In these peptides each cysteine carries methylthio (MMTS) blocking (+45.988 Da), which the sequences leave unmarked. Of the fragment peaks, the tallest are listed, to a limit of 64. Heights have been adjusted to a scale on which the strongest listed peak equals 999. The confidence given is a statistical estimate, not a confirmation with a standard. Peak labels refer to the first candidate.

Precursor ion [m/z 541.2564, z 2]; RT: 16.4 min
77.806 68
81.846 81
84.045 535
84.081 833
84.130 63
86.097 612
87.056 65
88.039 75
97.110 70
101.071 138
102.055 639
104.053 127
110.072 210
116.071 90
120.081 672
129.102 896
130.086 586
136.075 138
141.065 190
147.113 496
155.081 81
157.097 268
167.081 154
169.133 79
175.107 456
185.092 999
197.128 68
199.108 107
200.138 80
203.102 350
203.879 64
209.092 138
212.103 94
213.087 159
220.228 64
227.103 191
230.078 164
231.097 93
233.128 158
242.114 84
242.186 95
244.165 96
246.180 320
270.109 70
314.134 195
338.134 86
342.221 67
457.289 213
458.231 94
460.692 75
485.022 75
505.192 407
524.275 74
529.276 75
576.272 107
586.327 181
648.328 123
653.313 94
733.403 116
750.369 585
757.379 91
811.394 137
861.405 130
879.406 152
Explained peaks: 147.113 y(1)+ +K, 246.180 y(2)+ +V, 524.275 y(4)+ +YD, 653.313 y(5)+ +E, 750.369 y(6)+ +P, 879.406 y(7)+ +E, 203.102 b(2)+ +TT, 129.102 y(1)-H2O+, 130.086 y(1)-NH3+, 861.405 y(7)-H2O+, 185.092 b(2)-H2O+, 314.134 b(3)-H2O+, 175.107 a(2)+, 505.192 internal-PEYD, 84.045 imm. E-H2O, 84.081 imm. K-NH3, 88.039 imm. D, 102.055 imm. E, 136.075 imm. Y
Proposed peptide: TTEPEYDVK (confidence 99%)
Mods: none
Molecular formula: C47H72N10O19
Intensity explained: 56%
Bond coverage: 6 of 8
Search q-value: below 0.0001
From protein: LOW QUALITY PROTEIN: twitchin-like (LOC103512392, A0A3Q0IZK0)
Organism: Diaphorina citri
Measured neutral mass: 1080.498 Da

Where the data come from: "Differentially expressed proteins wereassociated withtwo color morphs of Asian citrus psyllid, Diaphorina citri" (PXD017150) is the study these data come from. Species of origin: Diaphorina citri. The protease here was trypsin. Measured on Q Exactive.